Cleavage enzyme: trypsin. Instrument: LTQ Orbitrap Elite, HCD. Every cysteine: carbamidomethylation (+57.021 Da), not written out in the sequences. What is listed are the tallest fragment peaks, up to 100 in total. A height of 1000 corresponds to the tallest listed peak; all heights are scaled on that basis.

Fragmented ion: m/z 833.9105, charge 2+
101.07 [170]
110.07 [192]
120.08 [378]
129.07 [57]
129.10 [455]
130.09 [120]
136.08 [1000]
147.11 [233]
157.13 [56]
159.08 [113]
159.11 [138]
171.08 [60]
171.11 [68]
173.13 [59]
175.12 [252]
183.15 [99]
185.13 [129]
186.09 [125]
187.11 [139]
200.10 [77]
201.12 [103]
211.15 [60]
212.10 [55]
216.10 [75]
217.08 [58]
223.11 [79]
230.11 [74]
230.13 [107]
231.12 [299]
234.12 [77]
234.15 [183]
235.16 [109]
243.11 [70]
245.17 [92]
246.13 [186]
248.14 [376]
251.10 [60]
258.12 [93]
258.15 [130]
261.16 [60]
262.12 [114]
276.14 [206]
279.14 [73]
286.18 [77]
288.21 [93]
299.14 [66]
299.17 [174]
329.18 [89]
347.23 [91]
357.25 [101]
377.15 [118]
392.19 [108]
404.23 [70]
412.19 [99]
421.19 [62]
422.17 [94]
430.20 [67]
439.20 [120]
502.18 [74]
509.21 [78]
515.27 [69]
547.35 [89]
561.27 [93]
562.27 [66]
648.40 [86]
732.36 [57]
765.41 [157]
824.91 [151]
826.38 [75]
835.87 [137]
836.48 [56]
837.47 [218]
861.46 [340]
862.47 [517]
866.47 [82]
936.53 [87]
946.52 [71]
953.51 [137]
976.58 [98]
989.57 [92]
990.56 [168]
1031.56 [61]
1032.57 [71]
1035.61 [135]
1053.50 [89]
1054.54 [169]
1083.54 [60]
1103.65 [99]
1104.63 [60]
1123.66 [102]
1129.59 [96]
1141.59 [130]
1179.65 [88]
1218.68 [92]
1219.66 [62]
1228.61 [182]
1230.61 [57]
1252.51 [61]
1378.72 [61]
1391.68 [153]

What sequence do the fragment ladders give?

The uncharged mass of the precursor at m/z 833.9105 (2+) is 1665.806 Da.

y ladder as read from the C-terminus, with water plus a proton (19.018) as the base:
y1 147.11: +128.09 = K
y2 234.15: +87.04 = S
y3 347.23: +113.08 = L/I
y5 547.35: +200.12 = possibly L/I + S, or T + V
y6 648.40: +101.05 = T
y8 866.47: +218.07 = possibly A + M(+15.99), or M + S
y9 953.51: +87.04 = S
y10 1054.54: +101.03 = T
y12 1228.61: +174.07 = a mass that would fit S + S
y13 1391.68: +163.07 = Y
From the last y ion up to MH+: 275.13 = possibly F + Q, or K + M(+15.99)

Beginning at a proton (1.007), read the b ions from the N-terminus:
b2 276.14: +275.13 = possibly F + Q, or K + M(+15.99)
b3 439.20: +163.06 = Y

The steps fix <275.13>Y<174.07>TS<218.07>T<200.12>LSK, where a mass stands for residues that they leave open. Each L may be isoleucine.

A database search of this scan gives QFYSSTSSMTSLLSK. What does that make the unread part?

275.13 Da is QF, whose residues add up to 275.127.
174.07 Da is SS, whose residues add up to 174.064.
218.07 Da is SM, whose residues add up to 218.073.
200.12 Da is SL, whose residues add up to 200.116.
The peptide's calculated mass is 1665.792 Da.

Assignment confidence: 99%
Interpreted peaks: a(1) = 101.07; F immonium = 120.08; y(1)-H2O = 129.10; y(1)-NH3 = 130.09; Y immonium = 136.08; y(1) = 147.11; y(2) = 234.15; a(2) = 248.14; b(2)-H2O = 258.12; b(2) = 276.14; y(3) = 347.23; b(3)-H2O = 421.19; b(3)-NH3 = 422.17; b(3) = 439.20; b(4)-NH3 = 509.21; y(5) = 547.35; y(6) = 648.40; precursor-H2O++ = 824.91; y(8) = 866.47; y(9) = 953.51; y(10) = 1054.54; y(11) = 1141.59; y(12) = 1228.61; y(13) = 1391.68